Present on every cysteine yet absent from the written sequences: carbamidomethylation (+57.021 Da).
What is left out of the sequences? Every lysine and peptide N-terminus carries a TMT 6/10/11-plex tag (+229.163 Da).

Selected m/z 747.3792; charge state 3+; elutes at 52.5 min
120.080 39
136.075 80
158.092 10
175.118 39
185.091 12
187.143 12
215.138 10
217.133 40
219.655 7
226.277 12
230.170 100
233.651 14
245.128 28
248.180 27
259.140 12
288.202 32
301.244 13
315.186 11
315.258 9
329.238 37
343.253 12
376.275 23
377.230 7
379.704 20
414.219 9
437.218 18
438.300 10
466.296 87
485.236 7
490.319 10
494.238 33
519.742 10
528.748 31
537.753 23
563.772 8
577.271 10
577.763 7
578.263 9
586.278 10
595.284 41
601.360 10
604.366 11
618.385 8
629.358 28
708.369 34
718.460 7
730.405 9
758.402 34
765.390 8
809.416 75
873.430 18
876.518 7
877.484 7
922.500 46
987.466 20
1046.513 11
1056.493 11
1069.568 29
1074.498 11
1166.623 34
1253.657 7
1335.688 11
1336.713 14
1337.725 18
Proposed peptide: VHYEN(+0.98)NSPFLTITSMTR
Probability correct: 98%
Mods: deamidation on N5
Molecular formula: C96[13C]4H155N24[15N]O31S
Monoisotopic mass: 2239.1146 Da
Backbone bonds with an ion: 14 of 16
Observed mass: 2239.116 Da
Fragment ions:
120.080  imm F
136.075  imm Y
158.092  y1-NH3
175.118  y1
185.091  int(SP)
187.143  int(LT-CO)
215.138  int(LT)
217.133  int(PF-CO)
230.170  intact tag
233.651  b2^2
245.128  int(PF)
259.140  y2-NH3
301.244  a1
315.186  b3^2
329.238  b1
379.704  b4^2
437.218  b5^2
438.300  a2
466.296  b2
485.236  b6-H2O^2
494.238  y4
528.748  b7-H2O^2
537.753  b7^2
577.271  y5-H2O
577.763  b8-NH3^2
578.263  y5-NH3
586.278  b8^2
595.284  y5
601.360  a3
629.358  b3
708.369  y6
730.405  a4
758.402  b4
809.416  y7
873.430  b5
922.500  y8
987.466  b6
1046.513  a7
1056.493  b7-H2O
1069.568  y9
1074.498  b7
1166.623  y10
1253.657  y11

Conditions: Sample from Homo sapiens. Recorded for this sample: strain: SaOS-2; material: osteosarcoma cells; tmt mix: MST4 overexpression and empty vector control, three replicates each. The digesting enzyme was trypsin. Precursors were fragmented using HCD; instrument: Orbitrap Fusion.